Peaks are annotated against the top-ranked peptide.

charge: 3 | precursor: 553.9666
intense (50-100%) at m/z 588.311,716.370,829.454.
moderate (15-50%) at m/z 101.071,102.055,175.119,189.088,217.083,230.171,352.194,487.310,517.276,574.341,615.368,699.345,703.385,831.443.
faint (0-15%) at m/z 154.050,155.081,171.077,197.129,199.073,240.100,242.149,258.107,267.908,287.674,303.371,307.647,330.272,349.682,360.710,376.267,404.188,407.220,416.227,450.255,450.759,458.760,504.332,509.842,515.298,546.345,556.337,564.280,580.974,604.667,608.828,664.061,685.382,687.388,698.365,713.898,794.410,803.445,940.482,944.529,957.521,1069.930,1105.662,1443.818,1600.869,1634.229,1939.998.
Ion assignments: 175.119: y1+ +R, 404.188: y3+ +ND, 517.276: y4+ +L, 588.311: y5+ +A, 716.370: y6+ +Q, 829.454: y7+ +L, 957.521: y8+ +Q, 1443.818: y10+ +K[+229.1629]E, 217.083: b2+ +SE, 574.341: b3+ +K[+229.1629], 287.674: b3++, 703.385: b4+ +E, 352.194: b4++, 831.443: b5+ +Q, 416.227: b5++, 944.529: b6+ +L, 698.365: y6-H2O+, 699.345: y6-NH3+, 349.682: y6-H2O++, 940.482: y8-NH3+, 713.898: y10-NH3++, 199.073: b2-H2O+, 556.337: b3-H2O+, 407.220: b5-H2O++, 189.088: a2+, 546.345: a3+, 803.445: a5+, 240.100: int. EQ-H2O, 242.149: int. QL, 258.107: int. EQ, 487.310: int. EK[+229.1629], 615.368: int. K[+229.1629]EQ, 101.071: imm. Q, 102.055: imm. E, 230.171: intact tag
Matches:
  SEK[+229.1629]EQLQALNDR - 99%
Precursor mass error: -0.7 ppm; Share of listed intensity explained: 82%; Protein: Neurofilament heavy polypeptide (Nefh, P19246); Protein's organism: Mus musculus; Residues the ladder does not order: S1-E2, N10-D11

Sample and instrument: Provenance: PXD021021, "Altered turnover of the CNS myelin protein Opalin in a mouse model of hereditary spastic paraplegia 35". Derived from Mus musculus. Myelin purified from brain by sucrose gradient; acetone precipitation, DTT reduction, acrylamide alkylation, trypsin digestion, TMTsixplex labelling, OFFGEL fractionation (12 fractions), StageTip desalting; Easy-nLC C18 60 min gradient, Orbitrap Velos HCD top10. Conditions of this sample: material: brain myelin; mixed conditions: wild type and FA2H knockout at 6, 13 and 17 months. Proteolysis was carried out with trypsin. Instrument used: LTQ Orbitrap Velos. These are deconvoluted peaks, so an ion of higher charge, the precursor included, can appear at its 1+ m/z.